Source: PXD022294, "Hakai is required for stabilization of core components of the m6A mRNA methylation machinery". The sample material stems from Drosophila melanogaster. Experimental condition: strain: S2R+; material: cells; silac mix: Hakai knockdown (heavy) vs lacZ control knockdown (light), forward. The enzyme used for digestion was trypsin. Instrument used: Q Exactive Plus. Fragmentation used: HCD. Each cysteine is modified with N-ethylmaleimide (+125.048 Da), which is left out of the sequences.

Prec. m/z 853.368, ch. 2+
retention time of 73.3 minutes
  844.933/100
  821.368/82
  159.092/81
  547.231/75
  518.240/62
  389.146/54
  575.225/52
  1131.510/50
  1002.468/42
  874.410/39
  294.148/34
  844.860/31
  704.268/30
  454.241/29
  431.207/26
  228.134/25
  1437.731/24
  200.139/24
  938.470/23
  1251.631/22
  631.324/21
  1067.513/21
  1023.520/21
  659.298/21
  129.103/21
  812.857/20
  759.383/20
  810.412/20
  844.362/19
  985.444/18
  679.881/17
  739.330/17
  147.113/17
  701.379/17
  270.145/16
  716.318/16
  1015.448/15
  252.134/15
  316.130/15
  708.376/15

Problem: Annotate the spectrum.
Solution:
m/z 147.113: y1 +K
m/z 294.148: y2 +M(+15.99)
m/z 431.207: y3 +H
m/z 518.240: y4 +S
m/z 631.324: y5 +I
m/z 759.383: y6 +Q
m/z 874.410: y7 +D
m/z 1002.468: y8 +Q
m/z 1131.510: y9 +E
m/z 659.298: y10 2+ +W
m/z 716.318: y11 2+ +N
m/z 389.146: b3 +(-17.03)-QYN
m/z 575.225: b4 +W
m/z 704.268: b5 +E
m/z 129.103: y1-H2O
m/z 454.241: y4-CH4SO
m/z 810.412: y7-CH4SO
m/z 938.470: y8-CH4SO
m/z 985.444: y8-NH3
m/z 1067.513: y9-CH4SO
m/z 547.231: a4
m/z 821.368: precursor-CH4SO 2+
m/z 844.362: precursor-H2O 2+
m/z 844.860: precursor-NH3 2+
m/z 316.130: int WE
m/z 159.092: imm W

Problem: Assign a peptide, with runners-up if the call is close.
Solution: (-17.03)-QYNWEQDQISHM(+15.99)K
ID confidence: very strong

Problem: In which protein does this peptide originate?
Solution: ATP-binding cassette sub-family F member 2 (Dmel\CG9281, Q9VXR5), residues 317 to 329; the same sequence is also encoded elsewhere (other genes: 1).

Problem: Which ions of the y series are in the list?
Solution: y1, y2, y3, y4, y5, y6, y7, y8, y9, y10 and y11.

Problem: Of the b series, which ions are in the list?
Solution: b3, b4 and b5.

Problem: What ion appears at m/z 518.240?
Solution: m/z 518.240 is labelled y4, which refers to the last 4 residues (SHMK), charge 1+.